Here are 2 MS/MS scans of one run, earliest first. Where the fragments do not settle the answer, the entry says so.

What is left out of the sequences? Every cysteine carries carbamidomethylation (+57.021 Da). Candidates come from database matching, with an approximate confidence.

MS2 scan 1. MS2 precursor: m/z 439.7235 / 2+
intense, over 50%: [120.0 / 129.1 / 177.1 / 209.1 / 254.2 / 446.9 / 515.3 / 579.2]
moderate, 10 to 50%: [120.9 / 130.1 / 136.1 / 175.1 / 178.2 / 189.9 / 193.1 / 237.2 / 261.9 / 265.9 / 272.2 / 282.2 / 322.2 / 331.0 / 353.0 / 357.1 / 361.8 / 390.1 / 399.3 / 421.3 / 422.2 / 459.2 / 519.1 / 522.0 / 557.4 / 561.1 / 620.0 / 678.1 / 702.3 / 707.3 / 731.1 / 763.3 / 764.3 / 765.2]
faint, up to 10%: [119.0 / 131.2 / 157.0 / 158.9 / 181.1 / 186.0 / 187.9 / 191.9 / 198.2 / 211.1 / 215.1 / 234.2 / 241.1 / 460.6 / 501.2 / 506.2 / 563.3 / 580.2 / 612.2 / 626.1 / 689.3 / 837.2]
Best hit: IADGTVM[Oxidation]R (85%) or another sequence or form (15%)
Chemical formula: C35H63N11O13S
Mass error: -0.3 ppm
Residues the ladder does not order: I1-D3
Matched peaks: 157.0 = a2 or y1-18, 175.1 = y1, 261.9 = y4^2, 272.2 = a3, 282.2 = b3-18, 322.2 = y2, 357.1 = b4, 421.3 = y3, 422.2 = y3 iso1, 522.0 = y4, 557.4 = b6, 579.2 = y5, 580.2 = y5 iso1

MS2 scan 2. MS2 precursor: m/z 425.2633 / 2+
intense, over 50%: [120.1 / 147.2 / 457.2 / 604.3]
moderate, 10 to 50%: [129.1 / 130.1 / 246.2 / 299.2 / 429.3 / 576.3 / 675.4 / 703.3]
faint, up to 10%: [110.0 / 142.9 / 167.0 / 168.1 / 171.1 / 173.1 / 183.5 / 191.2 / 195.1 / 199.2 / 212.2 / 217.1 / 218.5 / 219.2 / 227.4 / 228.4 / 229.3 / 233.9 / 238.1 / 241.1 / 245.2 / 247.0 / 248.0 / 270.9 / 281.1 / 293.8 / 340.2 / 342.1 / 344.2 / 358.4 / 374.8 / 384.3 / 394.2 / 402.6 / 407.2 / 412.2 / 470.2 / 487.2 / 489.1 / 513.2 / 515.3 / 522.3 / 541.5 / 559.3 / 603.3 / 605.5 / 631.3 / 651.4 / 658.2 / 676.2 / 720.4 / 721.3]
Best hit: not identified

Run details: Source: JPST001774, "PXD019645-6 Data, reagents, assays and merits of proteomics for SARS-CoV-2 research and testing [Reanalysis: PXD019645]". The data also support Vero E6 genome annotation and spectral libraries for DIA and PRM assays of viral proteins. The sample was digested using trypsin. Acquisition instrument: Orbitrap Fusion Lumos. Fragments were measured at unit resolution, so match them within 0.5 m/z.